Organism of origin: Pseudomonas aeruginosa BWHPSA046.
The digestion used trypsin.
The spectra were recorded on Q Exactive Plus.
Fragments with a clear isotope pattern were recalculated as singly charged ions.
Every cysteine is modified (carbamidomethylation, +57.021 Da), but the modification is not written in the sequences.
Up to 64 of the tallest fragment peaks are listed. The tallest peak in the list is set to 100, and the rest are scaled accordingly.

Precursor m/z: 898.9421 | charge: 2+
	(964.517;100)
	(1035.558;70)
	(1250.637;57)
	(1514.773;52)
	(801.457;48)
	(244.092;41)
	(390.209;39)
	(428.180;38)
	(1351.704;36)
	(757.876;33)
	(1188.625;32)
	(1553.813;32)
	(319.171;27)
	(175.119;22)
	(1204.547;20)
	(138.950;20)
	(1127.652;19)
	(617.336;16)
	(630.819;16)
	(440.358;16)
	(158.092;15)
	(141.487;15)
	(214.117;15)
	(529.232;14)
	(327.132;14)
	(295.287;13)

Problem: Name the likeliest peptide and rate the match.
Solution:
* DQTTTSQAYALNIAGSR	0.99

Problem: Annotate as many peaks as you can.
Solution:
158.092,y1-NH3+
175.119,y1+
244.092,b2+
319.171,y3+
327.132,b3-H2O+
390.209,y4+
428.180,b4-H2O+
529.232,b5-H2O+
617.336,y6+
801.457,y8+
964.517,y9+
1035.558,y10+
1250.637,y12+
1351.704,y13+
1553.813,y15+

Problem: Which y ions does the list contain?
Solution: y1, y3, y4, y6, y8, y9, y10, y12, y13 and y15.

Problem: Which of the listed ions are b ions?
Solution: b2.